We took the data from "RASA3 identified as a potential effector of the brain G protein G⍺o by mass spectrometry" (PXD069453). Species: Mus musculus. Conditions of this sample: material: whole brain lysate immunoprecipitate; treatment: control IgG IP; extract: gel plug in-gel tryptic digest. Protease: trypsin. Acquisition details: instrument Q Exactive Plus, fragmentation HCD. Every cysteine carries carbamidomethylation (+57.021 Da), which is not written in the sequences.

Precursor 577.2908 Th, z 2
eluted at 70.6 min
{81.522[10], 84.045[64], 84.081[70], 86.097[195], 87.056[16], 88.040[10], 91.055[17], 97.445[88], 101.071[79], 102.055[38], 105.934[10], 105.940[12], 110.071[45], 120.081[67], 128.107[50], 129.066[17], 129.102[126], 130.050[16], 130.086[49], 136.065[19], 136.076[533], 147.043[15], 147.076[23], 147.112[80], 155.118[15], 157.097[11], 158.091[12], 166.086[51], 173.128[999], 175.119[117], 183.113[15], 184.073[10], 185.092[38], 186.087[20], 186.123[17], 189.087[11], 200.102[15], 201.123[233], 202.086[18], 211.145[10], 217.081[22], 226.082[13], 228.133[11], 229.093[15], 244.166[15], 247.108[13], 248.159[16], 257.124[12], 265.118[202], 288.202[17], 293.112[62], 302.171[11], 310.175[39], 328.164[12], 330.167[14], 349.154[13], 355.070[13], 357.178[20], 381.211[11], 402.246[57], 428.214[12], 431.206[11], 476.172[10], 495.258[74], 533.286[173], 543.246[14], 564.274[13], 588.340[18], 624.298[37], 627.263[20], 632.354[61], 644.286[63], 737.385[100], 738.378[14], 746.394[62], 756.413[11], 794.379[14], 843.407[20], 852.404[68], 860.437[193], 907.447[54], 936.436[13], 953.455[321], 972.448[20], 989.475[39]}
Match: TVTDLENAYK [near certain, 99%]
Modified residues: none; Mass error: +0.7 ppm; Bond coverage: 8 of 9
Annotation:
mz,ion
84.045,imm E-H2O
84.081,imm K-NH3
86.097,imm L/I
87.056,imm N
88.040,imm D
102.055,imm E
129.102,y1-H2O
130.086,y1-NH3
136.076,imm Y
147.112,y1
158.091,int NA-CO
173.128,a2
183.113,b2-H2O
186.087,int NA
189.087,int TD-CO
201.123,b2
217.081,int TD
302.171,b3
310.175,y2
330.167,int TDL
357.178,int LEN
381.211,y3
428.214,int LENA
495.258,y4
624.298,y5
737.385,y6
852.404,y7
936.436,y8-NH3
953.455,y8